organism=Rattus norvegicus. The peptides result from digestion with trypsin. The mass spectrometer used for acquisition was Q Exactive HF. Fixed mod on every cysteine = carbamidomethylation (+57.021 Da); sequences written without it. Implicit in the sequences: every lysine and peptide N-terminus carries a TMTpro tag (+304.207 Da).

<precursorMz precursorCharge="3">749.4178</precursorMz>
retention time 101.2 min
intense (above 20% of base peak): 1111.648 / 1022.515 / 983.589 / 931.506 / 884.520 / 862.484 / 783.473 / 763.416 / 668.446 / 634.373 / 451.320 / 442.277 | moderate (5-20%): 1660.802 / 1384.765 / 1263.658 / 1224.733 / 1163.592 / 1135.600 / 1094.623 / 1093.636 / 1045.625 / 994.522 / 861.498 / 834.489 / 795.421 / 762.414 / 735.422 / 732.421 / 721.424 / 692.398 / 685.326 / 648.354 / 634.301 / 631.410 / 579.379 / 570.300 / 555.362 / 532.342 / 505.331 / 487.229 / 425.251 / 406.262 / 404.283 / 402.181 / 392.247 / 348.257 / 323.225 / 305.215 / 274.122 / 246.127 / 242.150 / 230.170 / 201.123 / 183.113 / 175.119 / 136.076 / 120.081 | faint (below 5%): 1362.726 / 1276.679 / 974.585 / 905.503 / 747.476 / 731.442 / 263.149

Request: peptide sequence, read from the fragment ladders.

For the precursor at m/z 749.4178 in charge state 3+, the neutral mass is 2245.232 Da.

Take water plus a proton (19.018) as the start and read the y series from the C-terminus:
y1 175.119: +156.101 = R
y ion 442.277: +267.158 = an unresolved gap
y ion 555.362: +113.085 = L/I
y ion 668.446: +113.084 = L/I
y ion 783.473: +115.027 = D
y ion 884.520: +101.047 = T
y ion 983.589: +99.069 = V
y ion 1111.648: +128.059 = Q
y ion 1224.733: +113.085 = L/I
y ion 1384.765: +160.032 = C(+57.02)
Last y ion to MH+: 861.47 = an unresolved gap

Reading from the N-terminal end, the b series starts at a proton (1.007):
b1 392.247: +391.240 = S with the terminal +304.21
b2 505.331: +113.084 = L/I
b3 634.373: +129.042 = E
b4 763.416: +129.043 = E
b5 862.484: +99.068 = V
b6 1022.515: +160.031 = C(+57.02)
b7 1135.600: +113.085 = L/I
b8 1263.658: +128.058 = Q
b9 1362.726: +99.068 = V

Combined: SLEEVCLQVTDLL<gap 267.158>R. These steps give only the mass of each gap. L stands for leucine or isoleucine, which have the same mass.

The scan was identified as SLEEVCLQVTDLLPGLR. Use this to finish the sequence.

The gap of 267.158 is PGL, calculated 267.158.
Calculated mass 2245.231 Da; observed 2245.232 Da.

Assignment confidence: 99%
Peak labels: 175.119 = y1; 183.113 = internal VT-H2O; 201.123 = internal VT; 242.150 = internal LQ; 246.127 = internal CL-CO; 274.122 = internal CL; 305.215 = cleaved tag; 392.247 = b1; 402.181 = internal CLQ; 425.251 = y4-NH3; 442.277 = y4; 505.331 = b2; 555.362 = y5; 634.373 = b3; 668.446 = y6; 735.422 = a4; 763.416 = b4; 783.473 = y7; 834.489 = a5; 862.484 = b5; 884.520 = y8; 983.589 = y9; 994.522 = a6; 1022.515 = b6; 1093.636 = y10-H2O; 1094.623 = y10-NH3; 1111.648 = y10; 1135.600 = b7; 1224.733 = y11; 1263.658 = b8; 1362.726 = b9; 1384.765 = y12